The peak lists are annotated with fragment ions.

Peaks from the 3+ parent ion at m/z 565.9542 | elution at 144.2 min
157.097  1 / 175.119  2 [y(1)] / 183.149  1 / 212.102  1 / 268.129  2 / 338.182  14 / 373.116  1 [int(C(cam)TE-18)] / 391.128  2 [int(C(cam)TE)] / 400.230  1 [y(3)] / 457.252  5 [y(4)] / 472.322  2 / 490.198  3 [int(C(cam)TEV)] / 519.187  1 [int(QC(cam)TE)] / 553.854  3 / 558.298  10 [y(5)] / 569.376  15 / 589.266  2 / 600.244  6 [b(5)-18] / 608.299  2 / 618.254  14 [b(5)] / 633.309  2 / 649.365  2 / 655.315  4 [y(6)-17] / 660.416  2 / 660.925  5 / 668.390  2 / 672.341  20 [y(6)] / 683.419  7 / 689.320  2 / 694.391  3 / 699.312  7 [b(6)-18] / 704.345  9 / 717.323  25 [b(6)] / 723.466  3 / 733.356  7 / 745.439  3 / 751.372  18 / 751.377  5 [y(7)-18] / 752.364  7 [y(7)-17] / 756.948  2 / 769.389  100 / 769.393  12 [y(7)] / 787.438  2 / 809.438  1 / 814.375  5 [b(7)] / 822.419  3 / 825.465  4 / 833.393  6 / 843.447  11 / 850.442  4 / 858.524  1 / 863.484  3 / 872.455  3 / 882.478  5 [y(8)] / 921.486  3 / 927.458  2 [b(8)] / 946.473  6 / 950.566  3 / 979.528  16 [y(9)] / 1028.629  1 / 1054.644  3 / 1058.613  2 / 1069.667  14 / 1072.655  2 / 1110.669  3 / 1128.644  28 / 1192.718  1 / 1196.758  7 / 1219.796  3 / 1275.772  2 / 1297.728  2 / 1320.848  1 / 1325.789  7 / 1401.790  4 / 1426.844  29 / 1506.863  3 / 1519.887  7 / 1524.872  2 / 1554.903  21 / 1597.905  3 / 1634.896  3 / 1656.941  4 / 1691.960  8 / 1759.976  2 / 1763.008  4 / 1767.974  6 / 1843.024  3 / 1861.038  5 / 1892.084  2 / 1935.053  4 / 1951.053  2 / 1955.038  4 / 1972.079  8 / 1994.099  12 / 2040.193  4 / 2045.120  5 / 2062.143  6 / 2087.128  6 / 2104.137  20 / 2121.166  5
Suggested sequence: VQC(cam)TEVPIPNTGPQR (very strong)
PTMs: carbamidomethylation on C3; Elemental formula: C71H118N22O24S; Calculated monoisotopic mass: 1694.8410 Da; Matched intensity: 23%; Cleavages seen: 9 of 14; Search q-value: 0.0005; Protein match: Alpha/beta hydrolase fold-5 domain-containing protein (LOC112282501, A0A2K1KHY0); Position in protein: 292-306; Measured neutral mass: 1694.841 Da

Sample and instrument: The sample material stems from Physcomitrium patens. Digestion enzyme: trypsin. The mass spectrometer was LTQ Orbitrap Velos.